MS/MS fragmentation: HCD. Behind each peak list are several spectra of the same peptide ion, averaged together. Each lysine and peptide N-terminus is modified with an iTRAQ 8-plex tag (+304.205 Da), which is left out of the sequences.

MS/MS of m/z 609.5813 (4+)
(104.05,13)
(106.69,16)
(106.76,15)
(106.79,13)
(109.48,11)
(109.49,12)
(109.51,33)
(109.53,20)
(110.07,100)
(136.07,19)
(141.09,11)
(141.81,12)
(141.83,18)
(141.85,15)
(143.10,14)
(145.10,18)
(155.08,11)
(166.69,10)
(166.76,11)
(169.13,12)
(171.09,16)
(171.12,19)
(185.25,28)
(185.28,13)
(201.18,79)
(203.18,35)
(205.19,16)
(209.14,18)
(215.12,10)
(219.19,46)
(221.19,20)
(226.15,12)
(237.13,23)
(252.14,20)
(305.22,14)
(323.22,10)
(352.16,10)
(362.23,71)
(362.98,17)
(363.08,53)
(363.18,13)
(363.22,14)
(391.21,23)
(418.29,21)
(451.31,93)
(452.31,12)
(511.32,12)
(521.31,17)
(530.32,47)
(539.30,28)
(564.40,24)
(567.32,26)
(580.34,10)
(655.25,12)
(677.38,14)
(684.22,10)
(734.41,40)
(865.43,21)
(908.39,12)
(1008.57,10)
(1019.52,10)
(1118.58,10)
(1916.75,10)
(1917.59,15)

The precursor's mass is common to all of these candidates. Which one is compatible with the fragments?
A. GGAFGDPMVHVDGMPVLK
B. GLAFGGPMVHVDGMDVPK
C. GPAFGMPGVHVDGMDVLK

(C)

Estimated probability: 99%
Fragment annotation:
* 451.31 = y1
* 564.40 = y2
* 362.23 = b1
* 530.32 = b3
* 677.38 = b4
* 734.41 = b5
* 865.43 = b6
* 1019.52 = b8
* 1118.58 = b9
* 352.16 = internal HVD
* 391.21 = internal PGVH
* 104.05 = M immonium
* 110.07 = H immonium
* 452.31 = y1 13C